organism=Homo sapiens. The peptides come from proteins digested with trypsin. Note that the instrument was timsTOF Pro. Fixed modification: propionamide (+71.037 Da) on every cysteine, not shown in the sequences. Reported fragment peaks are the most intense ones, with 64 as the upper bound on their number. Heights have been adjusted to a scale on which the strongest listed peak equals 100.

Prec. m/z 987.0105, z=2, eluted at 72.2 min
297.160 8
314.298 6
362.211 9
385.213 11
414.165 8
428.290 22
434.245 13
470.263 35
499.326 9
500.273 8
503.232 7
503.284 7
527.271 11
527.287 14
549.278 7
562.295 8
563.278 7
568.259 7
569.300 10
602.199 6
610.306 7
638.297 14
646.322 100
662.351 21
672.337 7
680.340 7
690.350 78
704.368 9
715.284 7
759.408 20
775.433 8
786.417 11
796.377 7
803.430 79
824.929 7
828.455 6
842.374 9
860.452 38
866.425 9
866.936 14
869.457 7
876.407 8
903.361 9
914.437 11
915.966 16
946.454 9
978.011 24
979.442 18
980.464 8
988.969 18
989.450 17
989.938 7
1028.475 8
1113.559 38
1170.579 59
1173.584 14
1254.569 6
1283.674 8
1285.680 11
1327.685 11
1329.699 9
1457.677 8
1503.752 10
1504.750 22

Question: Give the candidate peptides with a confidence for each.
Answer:
* AAVK[Succinyl]GYLGPEQLPDCLK, probability 90%

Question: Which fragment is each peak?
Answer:
646.322 y5
803.430 b7
690.350 b6
1170.579 y10
1113.559 y9
860.452 b8
470.263 b4
978.011 precursor-H2O++
662.351 a6
759.408 y6
915.966 y15++
527.287 b5
434.245 y3
1327.685 b12
786.417 b7-NH3
1503.752 y13
704.368 b13-NH3++
866.425 y14++
775.433 a7
1283.674 y11
672.337 b6-H2O
869.457 y7-H2O
549.278 y4

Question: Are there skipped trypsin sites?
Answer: No, none.

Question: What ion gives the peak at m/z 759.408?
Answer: The ion observed at m/z 759.408 is y6. It represents the last 6 residues (LPDCLK), charge 1+.

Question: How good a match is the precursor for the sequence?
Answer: The expected m/z is 987.0061, making the error +4.5 ppm.

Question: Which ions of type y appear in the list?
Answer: y3, y4, y5, y6, y9, y10, y11, y13, y14 and y15.